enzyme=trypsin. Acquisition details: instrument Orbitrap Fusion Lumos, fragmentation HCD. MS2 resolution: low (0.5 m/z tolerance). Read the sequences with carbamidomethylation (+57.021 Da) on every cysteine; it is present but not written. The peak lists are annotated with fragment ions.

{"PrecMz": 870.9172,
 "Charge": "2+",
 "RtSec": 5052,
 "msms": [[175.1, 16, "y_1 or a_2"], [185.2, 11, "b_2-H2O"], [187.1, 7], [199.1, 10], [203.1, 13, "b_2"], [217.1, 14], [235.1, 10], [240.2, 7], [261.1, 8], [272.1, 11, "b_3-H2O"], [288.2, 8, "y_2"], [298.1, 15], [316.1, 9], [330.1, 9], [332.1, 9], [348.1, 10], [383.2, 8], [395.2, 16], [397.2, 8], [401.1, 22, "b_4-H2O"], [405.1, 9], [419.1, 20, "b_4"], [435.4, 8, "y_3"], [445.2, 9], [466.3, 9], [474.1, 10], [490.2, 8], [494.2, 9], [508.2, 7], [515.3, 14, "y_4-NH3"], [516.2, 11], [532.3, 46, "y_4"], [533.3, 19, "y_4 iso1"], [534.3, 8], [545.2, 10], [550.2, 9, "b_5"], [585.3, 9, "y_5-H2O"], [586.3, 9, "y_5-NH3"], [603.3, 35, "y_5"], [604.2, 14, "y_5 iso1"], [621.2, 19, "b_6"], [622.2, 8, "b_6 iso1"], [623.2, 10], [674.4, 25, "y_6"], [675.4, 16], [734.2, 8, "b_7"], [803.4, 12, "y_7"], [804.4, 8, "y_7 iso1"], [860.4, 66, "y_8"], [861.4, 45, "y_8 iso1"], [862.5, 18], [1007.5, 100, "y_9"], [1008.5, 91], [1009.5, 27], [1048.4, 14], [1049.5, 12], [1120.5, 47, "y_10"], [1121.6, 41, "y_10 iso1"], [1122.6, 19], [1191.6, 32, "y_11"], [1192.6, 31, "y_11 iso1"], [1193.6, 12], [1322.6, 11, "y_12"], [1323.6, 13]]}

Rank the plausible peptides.
SDSEMAIFGEAAPFLR
Certainty: 99%

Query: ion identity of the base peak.
The identity of the m/z 1007.5 peak is y_9: the last 9 residues (FGEAAPFLR), charge 1+.

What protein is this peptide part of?
Myosin-4 (MYH4, Q9Y623), residues 3 to 18 (shared; other genes: 1).